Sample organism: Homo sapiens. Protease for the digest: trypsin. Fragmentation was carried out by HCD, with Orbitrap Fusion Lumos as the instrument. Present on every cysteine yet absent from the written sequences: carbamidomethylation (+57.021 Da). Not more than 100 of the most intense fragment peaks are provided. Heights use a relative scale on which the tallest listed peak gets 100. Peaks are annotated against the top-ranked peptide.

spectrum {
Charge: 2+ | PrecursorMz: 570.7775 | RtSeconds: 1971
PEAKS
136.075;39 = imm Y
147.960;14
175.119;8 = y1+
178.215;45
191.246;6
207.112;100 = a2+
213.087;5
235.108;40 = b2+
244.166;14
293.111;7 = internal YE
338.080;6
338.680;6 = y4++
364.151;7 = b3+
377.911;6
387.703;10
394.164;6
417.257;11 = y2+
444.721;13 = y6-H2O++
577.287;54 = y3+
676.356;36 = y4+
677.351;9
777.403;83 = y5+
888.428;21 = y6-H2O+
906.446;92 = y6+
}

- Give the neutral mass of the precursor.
  By the relation M = (m/z − 1.00728) × 2, M is 1139.540 Da.

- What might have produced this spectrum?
  AYETVCK(gg)R
Estimated probability: 0.99

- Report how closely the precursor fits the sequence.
  Calculation gives m/z 570.7769, hence an error of +1.0 ppm.

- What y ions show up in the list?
  y1, y2, y3, y4, y5 and y6.

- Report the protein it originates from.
  E3 ubiquitin-protein ligase RNF213 (RNF213, Q63HN8), residues 2938 to 2945.

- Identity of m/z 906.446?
  Ion y6+ is the peak at m/z 906.446: the last 6 residues (ETVCKR), charge 1+.